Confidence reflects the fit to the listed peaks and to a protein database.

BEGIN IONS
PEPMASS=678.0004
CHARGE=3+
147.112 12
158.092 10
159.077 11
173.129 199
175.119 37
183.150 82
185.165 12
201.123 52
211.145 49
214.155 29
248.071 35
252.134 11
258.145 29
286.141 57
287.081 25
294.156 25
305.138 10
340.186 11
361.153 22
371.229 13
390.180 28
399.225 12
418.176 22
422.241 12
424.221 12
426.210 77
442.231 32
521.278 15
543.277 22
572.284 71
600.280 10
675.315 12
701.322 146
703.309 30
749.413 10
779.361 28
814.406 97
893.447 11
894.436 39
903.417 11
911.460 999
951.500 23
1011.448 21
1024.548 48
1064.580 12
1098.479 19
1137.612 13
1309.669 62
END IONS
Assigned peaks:
y1	147.112
y9	1011.448
y10	1098.479
b5	442.231
b8	749.413
b5-H2O	424.221
b6-H2O	521.278
Call: APATTPPINASSSDEADFIK
ID confidence: very likely, 90%
Not ruled out: n/a
Chemical formula: C88H138N22O33
Monoisotopic mass: 2030.9797 Da
Precursor error: -0.1 ppm
Intensity explained: 5%
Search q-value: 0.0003
From protein: ATP synthase subunit K (BJF96_g6910, A0A2J8CVV1)
Order taken from the database: A1-T5, P6-I8, N9-A10, S12-I19

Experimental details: Species: Verticillium dahliae JR2. Experimental condition: strain: JR2; material: mycelium; medium: potato dextrose medium; time: 72 h growth; extract: GFP-Trap affinity pull-down. Protein digestion was performed with trypsin. Measured on Q Exactive HF. These are deconvoluted peaks, so an ion of higher charge, the precursor included, can appear at its 1+ m/z.